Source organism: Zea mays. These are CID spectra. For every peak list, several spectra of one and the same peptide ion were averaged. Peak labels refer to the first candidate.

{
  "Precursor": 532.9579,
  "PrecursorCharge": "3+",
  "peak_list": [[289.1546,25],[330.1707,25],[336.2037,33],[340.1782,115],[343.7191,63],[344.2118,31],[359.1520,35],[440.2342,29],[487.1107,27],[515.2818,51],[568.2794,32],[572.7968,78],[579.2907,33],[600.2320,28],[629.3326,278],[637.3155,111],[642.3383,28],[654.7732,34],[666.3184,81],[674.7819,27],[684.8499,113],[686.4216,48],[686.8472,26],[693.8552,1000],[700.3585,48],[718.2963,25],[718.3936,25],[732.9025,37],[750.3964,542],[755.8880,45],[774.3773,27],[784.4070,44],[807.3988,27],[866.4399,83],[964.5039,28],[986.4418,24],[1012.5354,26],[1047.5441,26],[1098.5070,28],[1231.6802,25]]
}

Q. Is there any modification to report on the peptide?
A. No, nothing to report.

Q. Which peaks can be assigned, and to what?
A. 340.1782: b3; 343.7191: y5²⁺; 515.2818: y8²⁺; 568.2794: b5; 572.7968: y9²⁺; 629.3326: y10²⁺; 684.8499: y11-H2O²⁺; 686.4216: y5; 693.8552: y11²⁺; 750.3964: y12²⁺; 784.4070: y6-NH3; 1012.5354: y8-NH3

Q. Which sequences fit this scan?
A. PIELDEVDREIIR
Estimated confidence: high, 99%
Competing matches: none close

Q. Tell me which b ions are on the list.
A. b3 and b5.

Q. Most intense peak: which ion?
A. The m/z 693.8552 peak is y11²⁺, meaning the last 11 residues (ELDEVDREIIR), charge 2+.

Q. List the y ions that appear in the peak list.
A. y5, y8, y9, y10, y11 and y12.